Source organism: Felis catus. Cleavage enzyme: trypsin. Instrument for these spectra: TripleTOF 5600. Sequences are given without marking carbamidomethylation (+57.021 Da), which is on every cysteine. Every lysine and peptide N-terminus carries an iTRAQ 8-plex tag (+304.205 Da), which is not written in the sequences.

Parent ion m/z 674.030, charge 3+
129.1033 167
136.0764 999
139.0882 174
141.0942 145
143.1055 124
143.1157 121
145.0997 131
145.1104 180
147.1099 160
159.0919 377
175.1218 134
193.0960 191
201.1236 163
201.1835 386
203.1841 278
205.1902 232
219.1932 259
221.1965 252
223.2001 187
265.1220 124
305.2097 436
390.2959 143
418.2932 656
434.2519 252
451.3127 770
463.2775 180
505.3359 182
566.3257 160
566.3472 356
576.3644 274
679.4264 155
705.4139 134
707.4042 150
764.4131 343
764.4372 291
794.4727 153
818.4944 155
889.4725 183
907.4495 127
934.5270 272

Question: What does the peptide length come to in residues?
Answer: It has 13 residues.

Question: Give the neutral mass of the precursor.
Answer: 2019.068 Da [(m/z − 1.00728) × 3].

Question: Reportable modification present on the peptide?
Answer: None.

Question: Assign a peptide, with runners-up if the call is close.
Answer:
1. LSAMGLGYEDIDK (confident)

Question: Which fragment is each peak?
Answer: 451.3127: y1 +K | 566.3472: y2 +D | 679.4264: y3 +I | 418.2932: b1 +L | 505.3359: b2 +S | 576.3644: b3 +A | 707.4042: b4 +M | 764.4372: b5 +G | 934.5270: b7 +LG | 390.2959: a1 | 136.0764: imm Y | 305.2097: intact tag

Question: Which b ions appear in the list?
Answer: b1, b2, b3, b4, b5 and b7.